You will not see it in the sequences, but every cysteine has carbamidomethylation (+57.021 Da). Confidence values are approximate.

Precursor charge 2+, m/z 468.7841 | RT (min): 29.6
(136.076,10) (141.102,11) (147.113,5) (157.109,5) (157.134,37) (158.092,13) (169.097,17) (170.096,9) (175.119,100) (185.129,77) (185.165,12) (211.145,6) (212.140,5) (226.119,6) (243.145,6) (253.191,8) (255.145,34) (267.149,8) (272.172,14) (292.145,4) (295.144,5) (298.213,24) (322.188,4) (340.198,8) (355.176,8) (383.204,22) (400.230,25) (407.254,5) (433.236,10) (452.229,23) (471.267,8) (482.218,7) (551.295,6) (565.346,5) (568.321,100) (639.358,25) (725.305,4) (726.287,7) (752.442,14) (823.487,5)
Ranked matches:
#1 LALAPAPGAR | firm, 99%
Intensity explained: 70%
Bond coverage: 7 of 9
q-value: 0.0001
Species: Equus caballus
Measured neutral mass: 935.554 Da
Peaks accounted for:
141.102 → internal AP-CO
157.109 → y(1)-H2O
157.134 → a(2)
158.092 → y(1)-NH3
169.097 → internal AP
175.119 → y(1)
185.129 → b(2)
226.119 → internal APG
298.213 → b(3)
383.204 → y(4)-NH3
400.230 → y(4)
471.267 → y(5)
551.295 → y(6)-NH3
568.321 → y(6)
639.358 → y(7)
752.442 → y(8)
823.487 → y(9)

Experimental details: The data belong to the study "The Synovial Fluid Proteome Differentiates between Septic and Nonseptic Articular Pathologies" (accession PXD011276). The material is from Equus caballus. Proteins were proteolysed with trypsin. Mass spectrometer used: Q Exactive.